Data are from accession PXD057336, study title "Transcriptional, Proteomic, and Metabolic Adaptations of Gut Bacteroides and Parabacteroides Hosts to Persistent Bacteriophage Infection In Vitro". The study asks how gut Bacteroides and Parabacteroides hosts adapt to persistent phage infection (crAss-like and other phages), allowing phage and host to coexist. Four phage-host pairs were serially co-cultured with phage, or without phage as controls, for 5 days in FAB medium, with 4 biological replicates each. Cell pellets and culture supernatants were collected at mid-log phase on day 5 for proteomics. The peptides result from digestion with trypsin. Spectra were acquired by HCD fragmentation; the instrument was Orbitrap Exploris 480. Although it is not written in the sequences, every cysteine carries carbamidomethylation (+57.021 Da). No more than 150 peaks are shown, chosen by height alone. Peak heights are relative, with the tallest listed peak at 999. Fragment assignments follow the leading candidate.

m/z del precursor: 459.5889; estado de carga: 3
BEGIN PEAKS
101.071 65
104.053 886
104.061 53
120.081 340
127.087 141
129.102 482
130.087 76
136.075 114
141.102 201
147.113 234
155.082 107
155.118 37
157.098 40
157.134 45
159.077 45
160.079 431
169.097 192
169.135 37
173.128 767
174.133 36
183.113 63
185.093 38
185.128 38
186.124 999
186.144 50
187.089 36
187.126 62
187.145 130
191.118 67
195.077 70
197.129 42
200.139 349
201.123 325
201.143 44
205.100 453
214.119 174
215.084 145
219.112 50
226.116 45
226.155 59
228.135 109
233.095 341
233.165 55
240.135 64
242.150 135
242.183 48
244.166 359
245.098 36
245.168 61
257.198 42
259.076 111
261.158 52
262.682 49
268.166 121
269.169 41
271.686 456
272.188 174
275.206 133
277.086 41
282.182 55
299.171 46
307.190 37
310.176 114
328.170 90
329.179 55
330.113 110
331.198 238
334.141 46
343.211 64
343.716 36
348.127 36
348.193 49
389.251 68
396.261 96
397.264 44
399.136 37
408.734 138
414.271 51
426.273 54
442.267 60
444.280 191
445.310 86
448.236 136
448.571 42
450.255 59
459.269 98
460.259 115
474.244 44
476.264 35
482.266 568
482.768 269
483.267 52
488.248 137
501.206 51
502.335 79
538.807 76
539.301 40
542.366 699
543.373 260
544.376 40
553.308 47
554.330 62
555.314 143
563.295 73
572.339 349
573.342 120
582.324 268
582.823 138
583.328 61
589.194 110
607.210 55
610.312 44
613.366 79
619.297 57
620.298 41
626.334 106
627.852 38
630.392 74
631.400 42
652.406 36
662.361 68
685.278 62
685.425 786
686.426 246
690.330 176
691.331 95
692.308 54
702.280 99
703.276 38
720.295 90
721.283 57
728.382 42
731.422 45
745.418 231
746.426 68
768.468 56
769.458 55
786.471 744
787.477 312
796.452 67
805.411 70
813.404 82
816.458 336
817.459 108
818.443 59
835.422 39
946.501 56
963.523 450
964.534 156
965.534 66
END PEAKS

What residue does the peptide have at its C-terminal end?
K, lysine.

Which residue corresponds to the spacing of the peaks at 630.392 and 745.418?
For a gap of 115.026, the match is aspartate (D), with residue mass 115.027.

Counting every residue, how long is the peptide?
Its length is 12 residues.

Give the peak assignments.
  147.113 y1
  275.206 y2
  389.251 y3
  502.335 y4
  630.392 y5
  745.418 y6
  816.458 y7
  408.734 y7^2+
  963.523 y8
  482.266 y8^2+
  538.807 y9^2+
  582.324 y10^2+
  214.119 b2
  129.102 y1-H2O
  130.087 y1-NH3
  257.198 y2-H2O
  613.366 y5-NH3
  307.190 y5-NH3^2+
  946.501 y8-NH3
  186.124 a2
  334.141 internal-FAD
  348.193 internal-SIF
  101.071 Q immonium
  120.081 F immonium
  187.126 a2 iso1
  482.768 y8^2+ iso1
  483.267 y8^2+ iso2
  582.823 y10^2+ iso1
  583.328 y10^2+ iso2
  631.400 y5 iso1
  746.426 y6 iso1
  817.459 y7 iso1
  964.534 y8 iso1
  965.534 y8 iso2

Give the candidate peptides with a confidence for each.
* NVSIFADQLNKK (confidence 0.99)
Probable co-eluting peptide: MTIQLSPK (2+), giving b2 233.095, y2 244.166, y3 331.198, y4 444.280, y5 572.339, y6 685.425, y7 786.471